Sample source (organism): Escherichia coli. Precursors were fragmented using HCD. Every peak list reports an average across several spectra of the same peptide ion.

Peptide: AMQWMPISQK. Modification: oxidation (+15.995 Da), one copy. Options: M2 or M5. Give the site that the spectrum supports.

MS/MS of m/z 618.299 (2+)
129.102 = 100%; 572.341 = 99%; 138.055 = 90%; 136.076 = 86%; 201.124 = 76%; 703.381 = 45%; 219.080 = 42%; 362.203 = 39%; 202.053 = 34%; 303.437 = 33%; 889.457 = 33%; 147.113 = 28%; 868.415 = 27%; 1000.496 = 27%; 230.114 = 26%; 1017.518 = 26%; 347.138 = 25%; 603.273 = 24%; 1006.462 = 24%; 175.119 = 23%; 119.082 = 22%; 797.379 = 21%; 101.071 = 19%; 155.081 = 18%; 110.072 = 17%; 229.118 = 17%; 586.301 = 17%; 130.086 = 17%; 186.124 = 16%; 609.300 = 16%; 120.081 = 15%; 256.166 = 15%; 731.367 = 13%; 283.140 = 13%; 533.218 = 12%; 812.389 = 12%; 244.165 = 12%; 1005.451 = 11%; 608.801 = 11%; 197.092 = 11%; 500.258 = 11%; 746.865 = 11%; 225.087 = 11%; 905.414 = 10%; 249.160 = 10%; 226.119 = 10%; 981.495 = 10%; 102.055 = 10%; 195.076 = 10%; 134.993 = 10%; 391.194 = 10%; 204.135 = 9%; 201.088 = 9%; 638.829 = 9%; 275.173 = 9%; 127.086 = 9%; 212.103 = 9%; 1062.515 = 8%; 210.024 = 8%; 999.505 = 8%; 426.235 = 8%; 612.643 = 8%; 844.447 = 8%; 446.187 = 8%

M2 accounts for b2 at 219.080, y6 at 703.381 and y7 at 889.457, which M5 cannot do. So it is M2: AM(+15.99)QWMPISQK.

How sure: 99%
Fragment ions: 101.07 (imm Q), 129.10 (y1-H2O), 130.09 (y1-NH3), 147.11 (y1), 155.08 (b2-CH4SO), 219.08 (b2), 275.17 (y2), 283.14 (b3-CH4SO), 347.14 (b3), 362.20 (y3), 426.24 (int(PISQ)), 446.19 (int(QWM)), 500.26 (y8-H2O++), 533.22 (b4), 572.34 (y5), 586.30 (precursor-CH4SO++), 703.38 (y6), 889.46 (y7), 999.51 (y8-H2O), 1000.50 (y8-NH3), 1017.52 (y8)